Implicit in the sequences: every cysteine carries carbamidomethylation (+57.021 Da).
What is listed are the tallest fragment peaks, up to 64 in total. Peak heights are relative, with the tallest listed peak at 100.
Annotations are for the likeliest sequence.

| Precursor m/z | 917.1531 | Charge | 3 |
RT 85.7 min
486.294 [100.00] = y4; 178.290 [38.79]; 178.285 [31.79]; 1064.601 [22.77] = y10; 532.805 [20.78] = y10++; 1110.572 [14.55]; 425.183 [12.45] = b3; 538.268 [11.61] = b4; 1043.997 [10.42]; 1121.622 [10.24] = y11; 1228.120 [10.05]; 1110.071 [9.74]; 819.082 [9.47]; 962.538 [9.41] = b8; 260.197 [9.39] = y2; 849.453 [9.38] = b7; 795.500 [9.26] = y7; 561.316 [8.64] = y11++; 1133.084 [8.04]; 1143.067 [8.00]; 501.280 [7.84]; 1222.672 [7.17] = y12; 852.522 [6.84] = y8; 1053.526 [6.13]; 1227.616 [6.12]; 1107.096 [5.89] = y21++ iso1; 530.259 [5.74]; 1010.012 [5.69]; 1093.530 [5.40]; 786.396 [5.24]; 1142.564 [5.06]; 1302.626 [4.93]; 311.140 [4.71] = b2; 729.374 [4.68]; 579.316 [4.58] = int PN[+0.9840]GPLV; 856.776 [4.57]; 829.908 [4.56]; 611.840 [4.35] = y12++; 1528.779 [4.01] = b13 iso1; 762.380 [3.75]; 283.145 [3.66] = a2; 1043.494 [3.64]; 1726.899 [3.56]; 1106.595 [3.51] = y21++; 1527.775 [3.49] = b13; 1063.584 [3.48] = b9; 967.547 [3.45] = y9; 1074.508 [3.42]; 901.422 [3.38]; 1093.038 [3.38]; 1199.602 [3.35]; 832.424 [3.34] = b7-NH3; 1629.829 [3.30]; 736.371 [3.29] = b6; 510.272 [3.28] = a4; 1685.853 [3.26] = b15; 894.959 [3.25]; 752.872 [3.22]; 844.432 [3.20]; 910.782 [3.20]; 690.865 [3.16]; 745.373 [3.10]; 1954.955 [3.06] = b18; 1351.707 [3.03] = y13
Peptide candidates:
1. YFNLPTILTTSFETGPN[+0.9840]GPLVPELK, 99%
Mods: deamidation on N17
Molecular formula: C129H197N27O39
Calculated monoisotopic mass: 2748.4262 Da
Mass error: +4.1 ppm
Bond coverage: 16 of 24
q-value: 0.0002
From protein: Probable hydrolase YcaC (ycaC, P21367)
Precursor neutral mass: 2748.437 Da
Order taken from the database: Y1-F2, P5-T6, T10-F12, P19-V21, P22-E23, L24-K25

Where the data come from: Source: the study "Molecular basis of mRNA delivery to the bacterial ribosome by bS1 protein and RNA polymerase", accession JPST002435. The analysed material came from Escherichia coli. The sample: fraction: peptide SEC fraction 6. Proteolysis: trypsin. The peptide ions were fragmented by HCD; the mass spectrometer was Orbitrap Fusion Lumos.